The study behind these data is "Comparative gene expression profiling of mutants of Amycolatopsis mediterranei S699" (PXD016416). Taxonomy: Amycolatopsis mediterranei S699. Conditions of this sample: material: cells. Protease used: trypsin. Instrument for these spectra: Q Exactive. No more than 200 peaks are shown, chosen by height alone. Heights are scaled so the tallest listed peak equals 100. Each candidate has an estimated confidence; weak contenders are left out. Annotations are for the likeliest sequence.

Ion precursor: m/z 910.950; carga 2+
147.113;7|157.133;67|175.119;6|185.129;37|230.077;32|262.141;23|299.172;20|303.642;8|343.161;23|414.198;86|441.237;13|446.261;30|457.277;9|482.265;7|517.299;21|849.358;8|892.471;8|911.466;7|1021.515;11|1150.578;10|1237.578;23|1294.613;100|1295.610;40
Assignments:
  147.113 y1
  262.141 y2
  446.261 y4
  517.299 y5
  892.471 y8
  1021.515 y9
  1150.578 y10
  1237.578 y11
  1294.613 y12
  185.129 b2
  299.172 b3
  414.198 b4
  157.133 a2
  230.077 int. ND
  343.161 int. IND
  1295.610 y12 13C
Plausible peptides: {"AINDIGSEEDFLAAIDK": "high, 99%"}
Mods: none
Molecular formula: C79H125N19O30
Calculated monoisotopic mass: 1819.8840 Da
Cleavages seen: 12 of 16
Protein match: Small ribosomal subunit protein bS1 (rpsA, A0A9R0UBF5)
Location: 19-35
Measured neutral mass: 1819.885 Da
Termini: one end was not made by the enzyme
Order not fixed by the main ion series: A1-I2, D10-L12, A14-I15